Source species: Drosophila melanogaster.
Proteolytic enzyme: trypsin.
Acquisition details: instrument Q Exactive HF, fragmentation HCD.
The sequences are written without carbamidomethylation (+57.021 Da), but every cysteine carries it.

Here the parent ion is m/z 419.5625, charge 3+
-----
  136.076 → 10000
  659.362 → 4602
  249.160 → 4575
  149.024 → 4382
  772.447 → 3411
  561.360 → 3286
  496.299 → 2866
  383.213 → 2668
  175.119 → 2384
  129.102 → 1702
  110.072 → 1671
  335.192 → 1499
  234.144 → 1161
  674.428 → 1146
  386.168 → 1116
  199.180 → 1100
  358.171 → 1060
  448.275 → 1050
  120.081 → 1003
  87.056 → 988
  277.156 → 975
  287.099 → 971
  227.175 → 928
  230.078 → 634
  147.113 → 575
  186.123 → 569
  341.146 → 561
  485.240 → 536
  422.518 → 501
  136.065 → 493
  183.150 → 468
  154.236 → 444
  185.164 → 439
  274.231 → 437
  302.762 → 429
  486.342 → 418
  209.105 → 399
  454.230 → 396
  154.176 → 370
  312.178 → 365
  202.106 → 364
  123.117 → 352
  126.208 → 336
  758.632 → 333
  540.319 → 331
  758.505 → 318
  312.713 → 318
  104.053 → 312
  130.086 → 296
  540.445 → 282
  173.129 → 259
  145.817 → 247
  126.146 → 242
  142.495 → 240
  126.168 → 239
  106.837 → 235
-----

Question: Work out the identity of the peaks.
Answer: 175.119 y1 +R | 312.178 y2 +H | 383.213 y3 +A | 496.299 y4 +L | 659.362 y5 +Y | 772.447 y6 +L | 386.168 b4 | 485.240 b5 +V | 129.102 a2 | 358.171 a4 | 209.105 AH internal | 230.078 DN internal | 249.160 LY-CO internal | 277.156 LY internal | 287.099 GDN internal | 87.056 immonium N | 110.072 immonium H | 136.076 immonium Y

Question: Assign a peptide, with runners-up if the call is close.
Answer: VGDNVLYLAHR
Estimated confidence: very high, 99%
Alternatives: none

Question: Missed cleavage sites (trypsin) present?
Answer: Zero missed sites.

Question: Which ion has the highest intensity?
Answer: Ion immonium Y is the peak at m/z 136.076: the immonium ion of tyrosine.